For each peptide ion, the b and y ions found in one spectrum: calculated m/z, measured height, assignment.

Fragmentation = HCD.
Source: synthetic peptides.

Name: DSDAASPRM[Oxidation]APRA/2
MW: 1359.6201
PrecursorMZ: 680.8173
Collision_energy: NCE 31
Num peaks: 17
203.07 4 b2+
318.09 20 b3+
343.21 7 y3+
389.13 15 b4+
407.72 4 y7++
414.25 8 y4+
451.24 2 y8++
460.17 10 b5+
486.76 6 y9++
522.27 100 y10++
547.20 5 b6+
561.28 5 y5+
579.79 4 y11++
623.30 93 y12++
636.29 15 b12++
800.35 3 b8+
1018.43 4 b10+

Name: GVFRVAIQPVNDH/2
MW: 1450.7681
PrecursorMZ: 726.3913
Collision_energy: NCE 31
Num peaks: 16
156.08 100 y1+
271.10 28 y2+
385.15 44 y3+
436.26 5 b8++
460.27 6 b4+
559.34 6 b5+
581.27 63 y5+
630.37 8 b6+
648.86 5 b12++
697.88 5 y12++
743.46 27 b7+
871.51 87 b8+
893.45 5 y8+
1067.64 29 b10+
1181.68 21 b11+
1296.71 41 b12+

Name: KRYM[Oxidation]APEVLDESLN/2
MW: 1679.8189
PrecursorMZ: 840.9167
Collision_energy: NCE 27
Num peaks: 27
133.06 25 y1+
246.14 30 y2+
285.20 5 b2+
333.18 11 y3+
446.72 4 b7++
448.27 1 b3+
462.22 11 y4+
496.26 11 b8++
552.80 19 b9++
577.25 6 y5+
595.30 10 b4+
610.31 66 b10++
666.34 27 b5+
674.83 54 b11++
690.33 8 y6+
718.35 100 b12++
763.39 1 b6+
774.89 92 b13++
789.40 4 y7+
892.43 16 b7+
991.50 28 b8+
1015.49 9 y9+
1086.53 3 y10+
1104.59 25 b9+
1219.61 16 b10+
1348.66 8 b11+
1435.69 4 b12+

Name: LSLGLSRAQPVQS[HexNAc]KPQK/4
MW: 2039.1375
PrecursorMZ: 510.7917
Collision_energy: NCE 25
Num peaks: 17
147.11 3 y1+
201.12 74 b2+
372.22 13 y3+
459.75 4 y6++
463.77 4 b9++
512.30 4 b10++
519.62 3 y12+++
557.31 10 y13+++
557.81 3 y8++
576.32 79 y14+++
614.01 100 y15+++
643.03 83 y16+++
778.92 4 y12++
790.43 4 y5+
863.98 32 y14++
918.49 13 y6+
926.54 4 b9+

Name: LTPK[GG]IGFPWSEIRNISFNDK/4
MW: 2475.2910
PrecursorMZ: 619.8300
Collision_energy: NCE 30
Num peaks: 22
147.11 6 y1+
215.14 20 b2+
262.14 3 y2+
376.18 3 y3+
523.25 2 y4+
535.94 43 y13+++
553.80 7 y9++
584.96 1 y14+++
610.28 2 y5+
618.32 4 y10++
661.84 43 y11++
722.38 3 y17+++
723.37 1 y6+
754.73 100 y18+++
754.88 27 y12++
788.41 5 y19+++
803.40 47 y13++
871.50 4 b7+
876.94 2 y14++
905.45 11 y15++
961.99 11 y16++
1083.06 2 y17++

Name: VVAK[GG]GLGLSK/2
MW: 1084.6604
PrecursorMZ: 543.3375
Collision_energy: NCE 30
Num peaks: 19
147.11 5 y1+
199.14 39 b2+
234.14 12 y2+
270.18 6 b3+
347.23 3 y3+
404.25 11 y4+
408.75 6 y7++
444.27 40 y8++
493.80 21 y9++
512.32 5 b4+
517.33 4 y5+
574.36 40 y6+
682.42 3 b6+
739.45 1 b7+
816.49 19 y7+
852.53 4 b8+
887.53 100 y8+
939.56 2 b9+
986.60 9 y9+

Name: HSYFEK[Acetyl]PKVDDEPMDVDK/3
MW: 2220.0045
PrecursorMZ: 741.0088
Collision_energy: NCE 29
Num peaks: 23
147.11 69 y1+
225.10 100 b2+
262.14 83 y2+
361.21 42 y3+
388.16 14 b3+
476.24 14 y4+
579.80 38 b9++
664.27 17 b5+
694.32 45 y12++
694.83 40 b11++
704.33 71 y6+
759.35 17 b12++
779.38 17 y13++
834.38 90 b6+
917.43 23 y15++
930.91 42 b15++
948.40 14 y8+
998.96 86 y16++
1042.48 80 y17++
1063.42 43 y9+
1162.49 35 y10+
1387.64 16 y12+
1388.65 16 b11+

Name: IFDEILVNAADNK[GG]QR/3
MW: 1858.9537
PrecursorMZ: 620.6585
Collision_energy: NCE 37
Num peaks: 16
175.12 16 y1+
261.16 13 b2+
303.18 13 y2+
376.19 14 b3+
505.23 28 b4+
545.32 12 y3+
618.31 12 b5+
659.36 52 y4+
731.40 5 b6+
774.39 44 y5+
845.42 59 y6+
916.46 42 y7+
1030.50 100 y8+
1129.57 50 y9+
1242.65 27 y10+
1355.74 3 y11+